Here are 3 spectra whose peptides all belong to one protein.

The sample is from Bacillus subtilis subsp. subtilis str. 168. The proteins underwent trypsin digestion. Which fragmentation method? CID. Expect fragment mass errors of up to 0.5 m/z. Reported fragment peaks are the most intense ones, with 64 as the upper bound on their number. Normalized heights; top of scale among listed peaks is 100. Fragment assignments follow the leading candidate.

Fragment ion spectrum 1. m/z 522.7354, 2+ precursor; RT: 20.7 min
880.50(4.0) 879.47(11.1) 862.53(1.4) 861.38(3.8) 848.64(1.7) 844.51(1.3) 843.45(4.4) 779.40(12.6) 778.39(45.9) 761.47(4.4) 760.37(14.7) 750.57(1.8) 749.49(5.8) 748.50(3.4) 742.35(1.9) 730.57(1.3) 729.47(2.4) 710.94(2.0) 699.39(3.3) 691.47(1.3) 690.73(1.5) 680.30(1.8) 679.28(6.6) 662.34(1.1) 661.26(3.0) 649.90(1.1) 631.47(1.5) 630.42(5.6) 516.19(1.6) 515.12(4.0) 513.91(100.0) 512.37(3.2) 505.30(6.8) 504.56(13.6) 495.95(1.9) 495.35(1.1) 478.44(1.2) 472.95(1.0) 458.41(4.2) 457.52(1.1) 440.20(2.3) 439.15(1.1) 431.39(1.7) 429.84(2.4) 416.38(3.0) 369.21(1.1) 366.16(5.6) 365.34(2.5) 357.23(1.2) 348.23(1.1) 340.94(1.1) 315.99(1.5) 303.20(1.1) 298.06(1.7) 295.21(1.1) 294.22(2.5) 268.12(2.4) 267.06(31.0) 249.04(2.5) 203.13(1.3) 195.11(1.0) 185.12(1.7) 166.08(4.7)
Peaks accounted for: [(166.08, "y_1 +M(ox)"), (267.06, "y_2 +T"), (366.16, "y_3 +V"), (778.39, "y_7"), (458.41, "y_8 2+ +H"), (679.28, "b_6"), (879.47, "b_8 +VT"), (661.26, "b_6-H2O"), (861.38, "b_8-H2O"), (760.37, "b_7-H2O or y_7-H2O"), (513.91, "prec-H2O 2+"), (662.34, "b_6-H2O isotope"), (680.30, "b_6 isotope"), (779.40, "y_7 isotope"), (862.53, "b_8-H2O isotope"), (880.50, "b_8 isotope")]
Leading candidate: EHSPDLVTM(ox) (prob. 0.99)

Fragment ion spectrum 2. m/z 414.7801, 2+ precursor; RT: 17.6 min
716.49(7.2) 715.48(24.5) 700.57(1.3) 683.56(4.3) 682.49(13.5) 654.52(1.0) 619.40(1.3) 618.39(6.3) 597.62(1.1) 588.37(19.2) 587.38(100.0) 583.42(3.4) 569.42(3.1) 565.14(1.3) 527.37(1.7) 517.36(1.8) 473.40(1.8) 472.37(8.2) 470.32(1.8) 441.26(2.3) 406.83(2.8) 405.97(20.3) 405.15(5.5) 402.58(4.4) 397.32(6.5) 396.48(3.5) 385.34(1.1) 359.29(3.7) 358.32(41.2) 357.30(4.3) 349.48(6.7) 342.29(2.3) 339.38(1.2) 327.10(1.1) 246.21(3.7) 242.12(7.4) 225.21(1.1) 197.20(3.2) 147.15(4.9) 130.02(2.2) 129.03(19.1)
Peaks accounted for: [(147.15, "y_1 +K"), (246.21, "y_2 +V"), (359.29, "y_3 +L"), (472.37, "y_4 +I"), (587.38, "y_5 +D"), (715.48, "y_6 +K"), (358.32, "y_6 2+"), (242.12, "b_2 +IK"), (357.30, "b_3 +D"), (470.32, "b_4 +I"), (583.42, "b_5 +L"), (682.49, "b_6 +V"), (129.03, "y_1-H2O"), (342.29, "y_3-NH3"), (569.42, "y_5-H2O"), (225.21, "b_2-NH3"), (405.97, "prec-H2O 2+"), (473.40, "y_4 isotope"), (588.37, "y_5 isotope"), (683.56, "b_6 isotope"), (716.49, "y_6 isotope")]
Leading candidate: IKDILVK (prob. 0.99)

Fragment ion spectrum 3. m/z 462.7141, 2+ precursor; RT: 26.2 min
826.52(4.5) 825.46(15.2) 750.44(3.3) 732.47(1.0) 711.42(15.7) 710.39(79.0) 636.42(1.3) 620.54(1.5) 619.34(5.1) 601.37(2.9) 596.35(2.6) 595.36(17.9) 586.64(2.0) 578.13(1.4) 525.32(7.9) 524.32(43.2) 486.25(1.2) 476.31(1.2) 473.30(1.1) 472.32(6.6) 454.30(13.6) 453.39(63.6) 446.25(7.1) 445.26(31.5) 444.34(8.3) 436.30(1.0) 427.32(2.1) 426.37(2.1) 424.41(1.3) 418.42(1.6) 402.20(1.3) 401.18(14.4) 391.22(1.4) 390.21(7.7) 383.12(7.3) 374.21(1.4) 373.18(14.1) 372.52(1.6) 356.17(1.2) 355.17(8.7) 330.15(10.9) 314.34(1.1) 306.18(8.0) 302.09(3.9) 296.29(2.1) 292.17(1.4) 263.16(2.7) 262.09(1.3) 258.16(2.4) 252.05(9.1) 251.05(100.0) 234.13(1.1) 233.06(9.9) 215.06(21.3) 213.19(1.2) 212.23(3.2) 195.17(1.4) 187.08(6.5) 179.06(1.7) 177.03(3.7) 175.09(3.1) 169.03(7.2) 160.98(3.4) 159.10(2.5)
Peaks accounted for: [(175.09, "y_1 +R"), (306.18, "y_2 +M"), (453.39, "y_3 +F"), (524.32, "y_4 +A"), (595.36, "y_5 +A"), (710.39, "y_6 +D"), (825.46, "y_7 +D"), (215.06, "b_2 +VD"), (330.15, "b_3 +D"), (401.18, "b_4 +A"), (472.32, "b_5 +A"), (619.34, "b_6 +F"), (750.44, "b_7 +M"), (383.12, "b_4-H2O"), (601.37, "b_6-H2O"), (187.08, "a_2"), (302.09, "a_3"), (373.18, "a_4"), (444.34, "a_5"), (402.20, "b_4 isotope"), (454.30, "y_3 isotope"), (473.30, "b_5 isotope"), (525.32, "y_4 isotope"), (596.35, "y_5 isotope"), (620.54, "b_6 isotope"), (711.42, "y_6 isotope"), (826.52, "y_7 isotope")]
Leading candidate: VDDAAFMR (prob. 0.99)

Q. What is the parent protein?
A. Chemotaxis protein CheY (cheY, P24072).

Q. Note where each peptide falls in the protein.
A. VDDAAFMR (8-15), IKDILVK (18-24), EHSPDLVTM (45-53).

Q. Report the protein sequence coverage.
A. Residue count: 24 covered of 120 total (20%).